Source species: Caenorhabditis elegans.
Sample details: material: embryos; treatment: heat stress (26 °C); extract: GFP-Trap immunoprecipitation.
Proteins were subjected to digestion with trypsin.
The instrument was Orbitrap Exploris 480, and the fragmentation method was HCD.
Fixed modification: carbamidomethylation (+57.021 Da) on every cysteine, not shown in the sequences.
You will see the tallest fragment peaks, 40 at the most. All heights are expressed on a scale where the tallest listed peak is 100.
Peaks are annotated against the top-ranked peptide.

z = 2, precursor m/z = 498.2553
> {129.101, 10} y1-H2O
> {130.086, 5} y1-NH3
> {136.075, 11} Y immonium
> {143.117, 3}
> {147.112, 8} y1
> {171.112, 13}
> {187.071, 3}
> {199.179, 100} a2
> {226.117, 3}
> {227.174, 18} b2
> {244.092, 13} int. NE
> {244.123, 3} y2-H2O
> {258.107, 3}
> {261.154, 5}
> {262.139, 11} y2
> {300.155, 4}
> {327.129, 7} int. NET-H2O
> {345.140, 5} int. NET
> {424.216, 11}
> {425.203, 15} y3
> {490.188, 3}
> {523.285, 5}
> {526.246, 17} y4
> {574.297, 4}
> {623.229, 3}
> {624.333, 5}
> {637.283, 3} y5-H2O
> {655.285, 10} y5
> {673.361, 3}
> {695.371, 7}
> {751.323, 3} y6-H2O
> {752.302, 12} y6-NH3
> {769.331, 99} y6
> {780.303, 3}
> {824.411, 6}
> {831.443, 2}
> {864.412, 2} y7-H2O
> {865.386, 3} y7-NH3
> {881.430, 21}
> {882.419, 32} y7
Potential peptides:
1. LINETYDK [0.99]
Monoisotopic mass: 994.4971 Da; Precursor mass error: -1.1 ppm; Explained intensity: 78%; Bond coverage: 7 of 7; From protein: Centromere/kinetochore protein zw10 homolog (czw-1, Q19642); Residues: 399-406; Organism: Caenorhabditis elegans; Residues the ladder does not order: none